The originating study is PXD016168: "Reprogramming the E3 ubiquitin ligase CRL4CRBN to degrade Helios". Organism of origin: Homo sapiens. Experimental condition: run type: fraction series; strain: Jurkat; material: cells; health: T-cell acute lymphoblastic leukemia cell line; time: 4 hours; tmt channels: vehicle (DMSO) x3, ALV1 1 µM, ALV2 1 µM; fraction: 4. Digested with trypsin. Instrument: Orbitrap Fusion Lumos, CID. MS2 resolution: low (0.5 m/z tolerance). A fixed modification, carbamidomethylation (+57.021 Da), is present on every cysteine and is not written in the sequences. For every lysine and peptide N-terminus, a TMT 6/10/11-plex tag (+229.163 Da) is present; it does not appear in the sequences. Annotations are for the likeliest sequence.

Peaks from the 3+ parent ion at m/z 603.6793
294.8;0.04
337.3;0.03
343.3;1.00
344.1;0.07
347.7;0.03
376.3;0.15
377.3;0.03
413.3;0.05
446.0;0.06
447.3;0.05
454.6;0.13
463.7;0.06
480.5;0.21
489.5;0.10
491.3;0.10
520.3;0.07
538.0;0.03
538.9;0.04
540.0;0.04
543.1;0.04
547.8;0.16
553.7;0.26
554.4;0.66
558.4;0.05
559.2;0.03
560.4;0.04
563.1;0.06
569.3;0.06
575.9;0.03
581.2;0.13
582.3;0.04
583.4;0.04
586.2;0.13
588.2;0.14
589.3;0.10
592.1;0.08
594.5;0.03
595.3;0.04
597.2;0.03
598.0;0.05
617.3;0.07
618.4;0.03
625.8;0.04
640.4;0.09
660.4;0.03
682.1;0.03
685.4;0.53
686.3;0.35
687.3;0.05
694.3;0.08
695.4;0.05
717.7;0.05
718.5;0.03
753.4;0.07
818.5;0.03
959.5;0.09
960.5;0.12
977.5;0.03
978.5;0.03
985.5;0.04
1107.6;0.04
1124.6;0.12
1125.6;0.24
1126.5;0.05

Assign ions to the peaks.
* 343.3 = y4^2
* 685.4 = y4
* 553.7 = b8-H2O^2
* 480.5 = b7-H2O^2
* 376.3 = y1
* 588.2 = y3
* 1124.6 = b8
* 491.3 = y2
* 489.5 = b7^2
* 959.5 = b7-H2O
* 977.5 = b7

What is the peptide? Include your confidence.
FLDTALSFPPDK
Certainty: very high

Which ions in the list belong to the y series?
y1, y2, y3 and y4.

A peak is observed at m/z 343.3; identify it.
The peak at m/z 343.3 is assigned to y4^2, which represents the last 4 residues (PPDK), charge 2+.

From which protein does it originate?
Protein DOP1B (DOP1B, Q9Y3R5), residues 2155 to 2166.